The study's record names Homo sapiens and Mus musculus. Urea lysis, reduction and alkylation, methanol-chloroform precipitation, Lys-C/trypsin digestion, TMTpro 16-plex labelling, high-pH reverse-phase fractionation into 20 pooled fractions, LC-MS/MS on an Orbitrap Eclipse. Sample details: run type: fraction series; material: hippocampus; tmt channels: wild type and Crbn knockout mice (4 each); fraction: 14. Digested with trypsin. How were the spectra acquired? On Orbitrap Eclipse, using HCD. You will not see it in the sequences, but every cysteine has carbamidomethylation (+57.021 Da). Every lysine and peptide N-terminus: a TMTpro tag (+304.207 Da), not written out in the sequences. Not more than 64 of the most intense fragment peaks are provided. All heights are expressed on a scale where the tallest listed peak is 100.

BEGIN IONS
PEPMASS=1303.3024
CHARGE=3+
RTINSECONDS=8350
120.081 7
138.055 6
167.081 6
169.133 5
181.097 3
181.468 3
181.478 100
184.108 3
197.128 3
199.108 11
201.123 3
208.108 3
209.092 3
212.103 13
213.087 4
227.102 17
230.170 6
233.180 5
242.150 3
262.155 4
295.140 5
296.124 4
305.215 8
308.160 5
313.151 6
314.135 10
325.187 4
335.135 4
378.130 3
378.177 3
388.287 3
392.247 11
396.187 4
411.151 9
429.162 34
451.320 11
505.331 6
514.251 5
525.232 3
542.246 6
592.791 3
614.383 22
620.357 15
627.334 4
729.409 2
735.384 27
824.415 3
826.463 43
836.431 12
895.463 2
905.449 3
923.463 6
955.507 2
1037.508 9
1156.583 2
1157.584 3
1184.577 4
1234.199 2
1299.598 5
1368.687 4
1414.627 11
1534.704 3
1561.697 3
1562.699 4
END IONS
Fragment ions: 451.32 y1 | 614.38 y2 | 729.41 y3 | 826.46 y4 | 955.51 y5 | 1368.69 y9 | 392.25 b1 | 505.33 b2 | 620.36 b3 | 735.38 b4 | 836.43 b5 | 923.46 b6 | 1037.51 b7 | 1184.58 b8 | 1299.60 b9 | 1414.63 b10 | 1561.70 b11 | 905.45 b6-H2O | 895.46 a6 | 1156.58 a8 | 295.14 internal PNT-H2O | 296.12 internal PES-H2O | 313.15 internal PNT | 314.14 internal PES | 325.19 internal QPV | 378.13 internal FDD | 429.16 internal PESD | 542.25 internal PESDI | 120.08 immonium F | 305.22 cleaved tag | 1157.58 a8 isotope | 1562.70 b11 isotope
Top candidate: SIDDTSNFDDFPESDILQPVPNTTEPDYK (very high)
Modified residues: only the fixed ones; Elemental formula: C160[13C]14H261N35[15N]4O62; Backbone bonds with an ion: 17 of 28; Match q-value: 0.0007; Observed mass: 3906.885 Da; Order not shown by the fragments: P12-V20, P21-T24